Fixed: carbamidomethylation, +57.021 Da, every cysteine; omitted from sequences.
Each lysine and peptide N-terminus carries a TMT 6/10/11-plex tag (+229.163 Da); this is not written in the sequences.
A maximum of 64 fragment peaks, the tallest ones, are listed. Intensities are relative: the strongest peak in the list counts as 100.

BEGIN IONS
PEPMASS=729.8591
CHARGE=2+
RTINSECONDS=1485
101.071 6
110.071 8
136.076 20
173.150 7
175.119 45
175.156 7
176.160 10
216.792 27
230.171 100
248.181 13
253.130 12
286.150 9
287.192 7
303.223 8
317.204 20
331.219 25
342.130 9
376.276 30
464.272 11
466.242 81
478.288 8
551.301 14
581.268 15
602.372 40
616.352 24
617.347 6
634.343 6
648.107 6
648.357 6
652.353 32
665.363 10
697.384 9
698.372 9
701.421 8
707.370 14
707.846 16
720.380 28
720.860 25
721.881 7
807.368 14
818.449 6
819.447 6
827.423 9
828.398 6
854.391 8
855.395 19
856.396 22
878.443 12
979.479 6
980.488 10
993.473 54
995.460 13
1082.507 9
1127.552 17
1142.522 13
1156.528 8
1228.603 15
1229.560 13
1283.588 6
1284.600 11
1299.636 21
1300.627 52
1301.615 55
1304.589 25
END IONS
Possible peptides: {"SFSTPEDYQR": 0.99}
Modifications: only the fixed ones
Theoretical neutral mass: 1457.6990 Da
Explained intensity: 43%
Backbone bonds with an ion: 8 of 9
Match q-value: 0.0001
From protein: RNA binding motif protein 7 (Rbm7, A0A8I6ACC7)
Residues: 215-224
Species: Rattus norvegicus
Order taken from the database: P5-E6
Fragment ions: {"whole tag": 230.171, "y3": 466.242, "b7": 993.473, "y1": 175.119, "b4": 652.353, "precursor-H2O^2": 720.860, "b1": 317.204, "imm(Y)": 136.076, "y4": 581.268, "b3": 551.301, "y6": 807.368, "y9": 1142.522, "b6": 878.443, "b9": 1284.600, "b2": 464.272, "internal PED": 342.130, "y2-NH3": 286.150, "b8": 1156.528, "b4-H2O": 634.343, "imm(Q)": 101.071}

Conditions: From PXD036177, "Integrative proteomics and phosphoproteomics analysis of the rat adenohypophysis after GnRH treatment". This one is from Rattus norvegicus. Conditions of this sample: material: adenohypophysis; multiplexed conditions: negative control and GnRH (gonadorelin) treated. Proteins were cut into peptides with trypsin. MS instrument: Q Exactive HF | fragmentation: HCD.